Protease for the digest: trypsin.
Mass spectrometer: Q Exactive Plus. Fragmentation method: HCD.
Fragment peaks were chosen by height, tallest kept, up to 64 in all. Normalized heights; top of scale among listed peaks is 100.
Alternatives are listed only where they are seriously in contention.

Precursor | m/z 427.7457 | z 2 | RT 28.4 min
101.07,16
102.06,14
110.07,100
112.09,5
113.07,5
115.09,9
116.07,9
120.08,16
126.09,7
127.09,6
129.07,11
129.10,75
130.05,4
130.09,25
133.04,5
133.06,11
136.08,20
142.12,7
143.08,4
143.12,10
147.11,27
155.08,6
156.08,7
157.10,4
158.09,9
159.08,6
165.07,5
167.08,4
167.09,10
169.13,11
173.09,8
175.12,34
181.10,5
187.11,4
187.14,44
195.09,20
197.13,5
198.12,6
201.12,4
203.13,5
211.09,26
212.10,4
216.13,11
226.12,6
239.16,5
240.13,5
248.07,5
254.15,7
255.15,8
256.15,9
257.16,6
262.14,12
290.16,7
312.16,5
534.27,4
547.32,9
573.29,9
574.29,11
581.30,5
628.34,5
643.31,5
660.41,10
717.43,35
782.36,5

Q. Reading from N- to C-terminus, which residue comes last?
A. Arginine (R)

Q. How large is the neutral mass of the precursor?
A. 853.477 Da; that is (m/z − 1.00728) times 2.

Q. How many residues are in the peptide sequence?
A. Residues: 8.

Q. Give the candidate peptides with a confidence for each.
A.
1. HGLTTAVR	confident, 99%

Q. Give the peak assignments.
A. [(110.07, "imm H"), (112.09, "imm R-17"), (158.09, "y(1)-17"), (167.09, "a(2)"), (175.12, "y(1)"), (195.09, "b(2)"), (257.16, "y(2)-17"), (290.16, "b(3)-18"), (547.32, "y(5)"), (581.30, "b(6)"), (660.41, "y(6)"), (717.43, "y(7)")]

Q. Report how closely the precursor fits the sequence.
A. m/z (calc) = 427.7458; error = -0.2 ppm.

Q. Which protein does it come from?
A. Magnesium-chelatase subunit ChlD, chloroplastic (CHLD, Q9SJE1), residues 635 to 642 (not unique: other genes encoding it, 2).

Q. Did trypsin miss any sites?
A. Missed sites: 0.

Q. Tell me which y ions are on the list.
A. y1, y5, y6 and y7.